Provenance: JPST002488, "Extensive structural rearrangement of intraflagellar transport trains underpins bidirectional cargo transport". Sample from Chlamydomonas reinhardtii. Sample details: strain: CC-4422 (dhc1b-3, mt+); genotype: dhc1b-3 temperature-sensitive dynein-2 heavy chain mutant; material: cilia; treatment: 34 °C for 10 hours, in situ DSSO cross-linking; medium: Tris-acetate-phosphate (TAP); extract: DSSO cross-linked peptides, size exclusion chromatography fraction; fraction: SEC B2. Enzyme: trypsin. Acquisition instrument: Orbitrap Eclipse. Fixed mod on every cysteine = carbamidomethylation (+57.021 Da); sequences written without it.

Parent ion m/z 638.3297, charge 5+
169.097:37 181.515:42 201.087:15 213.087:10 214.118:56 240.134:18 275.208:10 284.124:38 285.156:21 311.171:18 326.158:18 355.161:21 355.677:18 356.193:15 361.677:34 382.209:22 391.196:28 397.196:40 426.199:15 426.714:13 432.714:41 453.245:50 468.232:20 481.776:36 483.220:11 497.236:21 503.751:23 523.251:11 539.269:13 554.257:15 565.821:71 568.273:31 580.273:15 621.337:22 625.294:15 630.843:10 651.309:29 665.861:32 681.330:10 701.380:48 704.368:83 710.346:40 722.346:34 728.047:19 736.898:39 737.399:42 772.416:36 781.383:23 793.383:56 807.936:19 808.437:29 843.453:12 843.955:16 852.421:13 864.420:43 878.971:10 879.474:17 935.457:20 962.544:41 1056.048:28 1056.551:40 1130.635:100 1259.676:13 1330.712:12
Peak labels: 1130.64: y10 | 704.37: y22³⁺ | 565.82: y10²⁺ | 793.38: b10 | 214.12: b3 | 453.25: b6 | 701.38: y13²⁺ | 864.42: b11 | 737.40: y14²⁺ 13C | 962.54: y8 | 1056.55: y22²⁺ 13C | 736.90: y14²⁺ | 284.12: int. PAD | 169.10: int. AP | 481.78: y8²⁺ | 772.42: y15²⁺ | 665.86: y12²⁺ | 808.44: y16²⁺ 13C | 1056.05: y22²⁺ | 382.21: b5 | 621.34: b8 | 355.16: int. APAD | 285.16: int. AAAA | 497.24: int. PDAAAA | 935.46: b12 | 728.05: y23³⁺ | 807.94: y16²⁺ | 311.17: b4 | 240.13: int. AAP | 879.47: y18²⁺ 13C | 843.96: y17²⁺ 13C | 201.09: int. AE | 426.20: int. PDAAA | 1259.68: y11 | 1330.71: y12 | 843.45: y17²⁺ | 523.25: int. PAAPAD | 483.22: int. PADGAA | 878.97: y18²⁺ | 213.09: int. PD | 275.21: y2
Proposed sequence: AAAPAAPADGAAAAPDAAAAAAAAAEPAPWYAAVKK (99%)
Molecular formula: C143H219N39O44; Theoretical neutral mass: 3186.6098 Da; Intensity explained: 70%; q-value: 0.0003; Taxon: Chlamydomonas reinhardtii